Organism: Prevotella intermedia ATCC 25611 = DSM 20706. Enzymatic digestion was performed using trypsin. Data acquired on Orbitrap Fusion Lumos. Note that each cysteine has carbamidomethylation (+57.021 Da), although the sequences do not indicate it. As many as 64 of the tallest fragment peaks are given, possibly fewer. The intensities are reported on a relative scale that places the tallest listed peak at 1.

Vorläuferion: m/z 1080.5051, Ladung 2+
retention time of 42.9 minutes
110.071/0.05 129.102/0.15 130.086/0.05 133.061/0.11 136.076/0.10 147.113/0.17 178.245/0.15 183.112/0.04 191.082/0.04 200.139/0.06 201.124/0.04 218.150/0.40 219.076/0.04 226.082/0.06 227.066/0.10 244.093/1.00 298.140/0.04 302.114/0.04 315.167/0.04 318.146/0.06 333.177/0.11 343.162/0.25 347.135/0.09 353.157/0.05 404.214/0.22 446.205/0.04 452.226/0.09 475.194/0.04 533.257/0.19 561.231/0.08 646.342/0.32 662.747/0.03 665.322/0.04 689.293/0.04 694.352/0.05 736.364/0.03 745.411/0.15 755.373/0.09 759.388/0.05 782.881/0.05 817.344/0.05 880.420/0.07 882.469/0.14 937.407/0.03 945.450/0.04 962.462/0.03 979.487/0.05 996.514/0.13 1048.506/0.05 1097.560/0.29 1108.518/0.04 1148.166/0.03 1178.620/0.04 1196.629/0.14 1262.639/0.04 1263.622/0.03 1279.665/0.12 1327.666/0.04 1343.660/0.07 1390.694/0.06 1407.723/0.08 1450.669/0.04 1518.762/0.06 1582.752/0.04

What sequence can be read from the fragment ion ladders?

The precursor appears at m/z 1080.5051 with charge 2+; its neutral mass is 2158.996 Da.

Start at 19.018 (water plus a proton) and follow the y series from the C-terminus:
y1 147.113: +128.095 = K
y2 218.150: +71.037 = A
y3 333.177: +115.027 = D
y4 404.214: +71.037 = A
y5 533.257: +129.043 = E
y6 646.342: +113.085 = L/I
y7 745.411: +99.069 = V
y8 882.469: +137.058 = H
y9 996.514: +114.045 = N
y10 1097.560: +101.046 = T
y11 1196.629: +99.069 = V
y12 1343.660: +147.031 = M(+15.99)
Gap between the last y ion and the whole peptide (MH+): 816.34 = a stretch that the mass alone does not identify

In the b series, reading runs from the N-terminus and begins at a proton (1.007):
b2 244.093: +243.086 = a gap (could be D + Q, or E + N, or G + W, in either order)
b3 343.162: +99.069 = V
b ion 561.231: +218.069 = a gap (could be A + M(+15.99), or M + S, in either order)
b ion 689.293: +128.062 = Q
b ion 817.344: +128.051 = Q

Partial sequence: [243.086]V[218.069]QQM(ox)VTNHVLEADAK. Mass does not tell L from I, so L stands for either.

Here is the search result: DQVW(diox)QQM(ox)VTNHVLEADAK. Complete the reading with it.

- DQ: calculated 243.086, observed 243.086
- W(diox): calculated 218.069, observed 218.069
The peptide's calculated mass is 2158.995 Da.

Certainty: 0.90
Fragment annotation:
imm(H)	110.071
y1-H2O	129.102
y1-NH3	130.086
y1	147.113
y2-H2O	200.139
y2-NH3	201.124
y2	218.150
b2-H2O	226.082
b2-NH3	227.066
b2	244.093
a3	315.167
int(VW(diox))	318.146
y3	333.177
b3	343.162
int(W(diox)Q)	347.135
int(TNH)	353.157
y4	404.214
int(QVW(diox))	446.205
int(VTNH)	452.226
int(W(diox)QQ)	475.194
y5	533.257
b4	561.231
y6	646.342
b5	689.293
y13(2+)	736.364
y7	745.411
b6	817.344
y8	882.469
y9-NH3	979.487
y9	996.514
precursor-CH4SO(2+)	1048.506
y10	1097.560
y11-H2O	1178.620
y11	1196.629
y12-CH4SO	1279.665
y12	1343.660
y13-CH4SO	1407.723
b12-CH4SO	1450.669
y14-NH3	1582.752